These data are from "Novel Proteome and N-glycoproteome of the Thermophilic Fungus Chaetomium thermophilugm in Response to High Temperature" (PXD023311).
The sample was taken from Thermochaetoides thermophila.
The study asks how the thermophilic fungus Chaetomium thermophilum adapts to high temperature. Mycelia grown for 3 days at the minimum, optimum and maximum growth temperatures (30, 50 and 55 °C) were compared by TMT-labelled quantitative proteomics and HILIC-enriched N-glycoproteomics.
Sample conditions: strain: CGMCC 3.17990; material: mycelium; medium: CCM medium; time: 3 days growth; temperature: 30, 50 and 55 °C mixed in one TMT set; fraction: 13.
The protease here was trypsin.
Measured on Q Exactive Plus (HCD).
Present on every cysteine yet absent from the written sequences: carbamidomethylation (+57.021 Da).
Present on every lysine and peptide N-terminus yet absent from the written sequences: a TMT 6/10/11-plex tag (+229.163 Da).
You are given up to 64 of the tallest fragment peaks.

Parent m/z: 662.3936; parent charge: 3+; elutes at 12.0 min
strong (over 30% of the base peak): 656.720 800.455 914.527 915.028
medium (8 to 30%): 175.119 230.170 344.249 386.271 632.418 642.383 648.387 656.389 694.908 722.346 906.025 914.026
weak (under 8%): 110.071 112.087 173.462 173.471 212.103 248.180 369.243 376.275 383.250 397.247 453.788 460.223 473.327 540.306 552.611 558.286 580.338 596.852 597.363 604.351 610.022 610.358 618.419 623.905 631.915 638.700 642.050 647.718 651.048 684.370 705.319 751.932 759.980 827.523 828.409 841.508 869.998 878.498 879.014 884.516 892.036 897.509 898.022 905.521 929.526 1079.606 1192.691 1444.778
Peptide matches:
1. RPNPVLKPTGYER (99%)
Molecular formula: C84[13C]8H151N23[15N]2O23
Share of listed intensity explained: 55%
Cleavages seen: 9 of 12
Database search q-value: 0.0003
Source protein: Alternative oxidase (CTHT_0031430, G0S4L5)
Species: Chaetomium thermophilum
Observed mass: 1984.159 Da
Residues whose order the peaks leave open: P4-V5, P8-G10
Annotation: 112.087 -> imm(R-NH3), 175.119 -> y1, 212.103 -> int(PN), 230.170 -> whole tag, 386.271 -> b1, 397.247 -> b5 2+, 453.788 -> b6 2+, 540.306 -> y7 2+, 580.338 -> b3-NH3, 596.852 -> y8 2+, 597.363 -> b3, 623.905 -> b7-NH3 2+, 632.418 -> b7 2+, 656.389 -> precursor-H2O 3+, 656.720 -> precursor-NH3 3+, 694.908 -> y10 2+, 705.319 -> y6-NH3, 722.346 -> y6, 751.932 -> y11 2+, 759.980 -> b10 2+, 800.455 -> y12 2+, 841.508 -> b11 2+, 897.509 -> b12-NH3 2+, 906.025 -> b12 2+, 1079.606 -> y7, 1192.691 -> y8